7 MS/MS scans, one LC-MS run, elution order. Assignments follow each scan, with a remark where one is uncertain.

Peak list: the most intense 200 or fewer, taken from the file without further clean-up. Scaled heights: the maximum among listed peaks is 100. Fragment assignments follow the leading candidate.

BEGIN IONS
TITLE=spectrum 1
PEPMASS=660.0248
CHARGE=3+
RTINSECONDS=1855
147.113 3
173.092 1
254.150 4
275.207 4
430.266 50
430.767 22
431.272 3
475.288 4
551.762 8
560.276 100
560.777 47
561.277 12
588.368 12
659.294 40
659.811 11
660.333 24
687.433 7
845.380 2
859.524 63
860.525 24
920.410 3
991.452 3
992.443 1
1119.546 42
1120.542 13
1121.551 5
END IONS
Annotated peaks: no assignments
Suggested sequence: no confident match
Precursor neutral mass: 1977.053 Da

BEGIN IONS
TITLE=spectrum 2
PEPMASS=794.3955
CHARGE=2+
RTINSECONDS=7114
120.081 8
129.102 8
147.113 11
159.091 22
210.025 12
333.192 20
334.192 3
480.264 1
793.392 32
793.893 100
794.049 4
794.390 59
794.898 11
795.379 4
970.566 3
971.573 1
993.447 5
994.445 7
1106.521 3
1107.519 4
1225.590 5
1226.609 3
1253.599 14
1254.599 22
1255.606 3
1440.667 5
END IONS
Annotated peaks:
* 147.113 = y1
* 333.192 = y2
* 480.264 = y3
* 993.447 = b9
* 1106.521 = b10
* 1253.599 = b11
* 129.102 = y1-H2O
* 793.392 = prec²⁺
* 120.081 = F immonium
* 159.091 = W immonium
* 334.192 = y2 isotope
* 793.893 = prec²⁺ isotope
* 794.390 = prec²⁺ 2nd isotope
* 794.898 = prec²⁺ 3rd isotope
* 994.445 = b9 isotope
* 1107.519 = b10 isotope
* 1254.599 = b11 isotope
* 1255.606 = b11 2nd isotope
Suggested sequence: YRNQTSGGELFWK picked at isotope +2
Confidence: 90%
PTMs: none
Backbone bonds with an ion: 4 of 12
Precursor neutral mass: 1586.776 Da (M+2 peak)

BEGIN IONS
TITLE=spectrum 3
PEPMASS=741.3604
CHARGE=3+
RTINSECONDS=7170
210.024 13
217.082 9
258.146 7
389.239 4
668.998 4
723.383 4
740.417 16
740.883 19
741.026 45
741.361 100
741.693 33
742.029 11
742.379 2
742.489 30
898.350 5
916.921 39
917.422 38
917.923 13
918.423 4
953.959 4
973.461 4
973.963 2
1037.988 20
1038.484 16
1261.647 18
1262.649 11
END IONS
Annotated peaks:
* 389.239 = y3
* 668.998 = y16³⁺
* 217.082 = b2
* 916.921 = b15²⁺
* 973.461 = b16²⁺
* 1037.988 = b17²⁺
* 258.146 = y2-H2O
* 741.026 = prec³⁺
* 741.361 = prec³⁺ isotope
* 741.693 = prec³⁺ 2nd isotope
* 742.029 = prec³⁺ 3rd isotope
* 917.422 = b15²⁺ isotope
* 917.923 = b15²⁺ 2nd isotope
* 918.423 = b15²⁺ 3rd isotope
* 973.963 = b16²⁺ isotope
* 1038.484 = b17²⁺ isotope
Suggested sequence: SEVPHYDRDRFFAPDIEK picked at isotope +1
Confidence: 60%
Other candidates: something unlisted - 40%
Precursor neutral mass: 2221.059 Da (M+1 peak)

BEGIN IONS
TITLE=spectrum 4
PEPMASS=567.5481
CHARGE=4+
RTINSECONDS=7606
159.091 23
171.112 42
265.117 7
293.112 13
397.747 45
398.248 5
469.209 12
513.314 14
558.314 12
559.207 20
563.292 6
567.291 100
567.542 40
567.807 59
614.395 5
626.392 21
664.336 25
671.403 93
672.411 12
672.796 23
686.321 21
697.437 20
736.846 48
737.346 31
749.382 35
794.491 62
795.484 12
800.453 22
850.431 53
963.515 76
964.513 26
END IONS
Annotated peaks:
* 513.314 = y4
* 626.392 = y5
* 697.437 = y6
* 794.491 = y7
* 397.747 = y7²⁺
* 559.207 = b5
* 672.796 = b12²⁺
* 736.846 = b13²⁺
* 398.248 = y7²⁺ isotope
* 737.346 = b13²⁺ isotope
Suggested sequence: DRDGN(deam)GLRELC(cam)GKPALLQPR picked at isotope +1
Confidence: 90%
PTMs: deamidation on N5 and carbamidomethylation on C11
Backbone bonds with an ion: 6 of 19
Precursor neutral mass: 2266.163 Da (M+1 peak)

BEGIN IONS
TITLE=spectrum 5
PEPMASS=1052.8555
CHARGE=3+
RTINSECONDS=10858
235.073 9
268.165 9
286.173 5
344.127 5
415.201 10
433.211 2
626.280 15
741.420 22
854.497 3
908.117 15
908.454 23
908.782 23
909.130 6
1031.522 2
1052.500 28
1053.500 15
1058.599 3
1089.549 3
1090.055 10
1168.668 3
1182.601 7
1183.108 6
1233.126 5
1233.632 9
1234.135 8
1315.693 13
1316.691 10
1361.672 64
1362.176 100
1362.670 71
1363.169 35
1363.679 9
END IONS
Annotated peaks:
* 741.420 = y7
* 854.497 = y8
* 1168.668 = y11
* 1089.549 = y20²⁺
* 1182.601 = y22²⁺
* 1233.126 = y23²⁺
* 1361.672 = y25²⁺
* 286.173 = b3
* 433.211 = b4
* 268.165 = b3-H2O
* 415.201 = b4-H2O
* 235.073 = internal SM(ox)
* 1090.055 = y20²⁺ isotope
* 1183.108 = y22²⁺ isotope
* 1233.632 = y23²⁺ isotope
* 1234.135 = y23²⁺ 2nd isotope
* 1362.176 = y25²⁺ isotope
* 1362.670 = y25²⁺ 2nd isotope
* 1363.169 = y25²⁺ 3rd isotope
Suggested sequence: VVSM(ox)PC(cam)TSVFDAQDAAYKQSVLPLEVGAR picked at isotope +2
Confidence: 70%
Other candidates: VVSM(ox)PC(cam)TSVFDAQDAAYKQSVLPVEVAAR picked at isotope +2 - 20%
The evidence is split between these peptides.
Precursor neutral mass: 3155.545 Da (M+2 peak)

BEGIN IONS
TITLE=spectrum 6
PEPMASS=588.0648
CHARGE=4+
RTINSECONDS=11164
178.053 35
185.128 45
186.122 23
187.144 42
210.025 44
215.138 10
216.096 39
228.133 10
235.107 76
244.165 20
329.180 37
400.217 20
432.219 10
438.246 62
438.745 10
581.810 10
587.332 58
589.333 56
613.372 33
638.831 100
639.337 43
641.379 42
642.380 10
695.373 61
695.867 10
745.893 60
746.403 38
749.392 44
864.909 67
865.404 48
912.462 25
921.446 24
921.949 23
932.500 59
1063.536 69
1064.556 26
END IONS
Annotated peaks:
* 932.500 = y8
* 1063.536 = y9
* 581.810 = y10²⁺
* 638.831 = y11²⁺
* 695.373 = y12²⁺
* 745.893 = y13²⁺
* 185.128 = b2
* 400.217 = b4
* 329.180 = y3-NH3
* 244.165 = a3
* 187.144 = internal LT-CO
* 215.138 = internal LT
* 216.096 = internal SQ
* 228.133 = internal LN
* 639.337 = y11²⁺ isotope
Suggested sequence: LASQLTGWTLNVMTEKDIQAK picked at isotope +2
Confidence: 90%
PTMs: none
Backbone bonds with an ion: 8 of 20
Precursor neutral mass: 2348.230 Da (M+2 peak)

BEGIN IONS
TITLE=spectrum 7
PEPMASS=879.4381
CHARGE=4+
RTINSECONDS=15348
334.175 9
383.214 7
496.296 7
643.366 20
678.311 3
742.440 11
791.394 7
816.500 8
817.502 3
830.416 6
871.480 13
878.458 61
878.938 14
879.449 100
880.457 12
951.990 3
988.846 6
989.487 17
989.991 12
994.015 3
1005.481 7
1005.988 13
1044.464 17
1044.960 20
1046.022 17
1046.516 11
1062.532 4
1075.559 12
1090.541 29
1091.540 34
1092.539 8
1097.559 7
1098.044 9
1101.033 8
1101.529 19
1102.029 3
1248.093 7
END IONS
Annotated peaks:
* 383.214 = y3
* 496.296 = y4
* 643.366 = y5
* 742.440 = y6
* 871.480 = y7
* 1075.559 = y9
* 1005.481 = b18²⁺
* 1097.559 = b20²⁺
* 1248.093 = b23²⁺
* 878.938 = prec⁴⁺
* 1005.988 = b18²⁺ isotope
Suggested sequence: VLFHALEEVGYSEQHAQALAN(deam)EGFEVFLHAR picked at isotope +2
Confidence: 35%
Other candidates: VLFHALEEVGYSEQ(deam)HAQALANEGFEVFLHAR picked at isotope +2 - 25%; VLFHALEEVGYSEQHAQ(deam)ALANEGFEVFLHAR picked at isotope +2 - 20%; VLFHALEEVGYSEQHAQALANEGFEVFLHAR picked at isotope +3 - 10%
The 1 Da shift has two readings: isotope or deamidation.
Precursor neutral mass: 3513.723 Da (M+2 peak)

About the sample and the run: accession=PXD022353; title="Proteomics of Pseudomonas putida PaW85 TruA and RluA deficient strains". Organism: Pseudomonas putida KT2440. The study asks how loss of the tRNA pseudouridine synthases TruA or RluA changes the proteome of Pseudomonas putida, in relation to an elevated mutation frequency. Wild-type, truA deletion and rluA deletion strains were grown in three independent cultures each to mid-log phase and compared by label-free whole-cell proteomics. Enzymatic digestion was performed using trypsin. The data come from LTQ Orbitrap XL.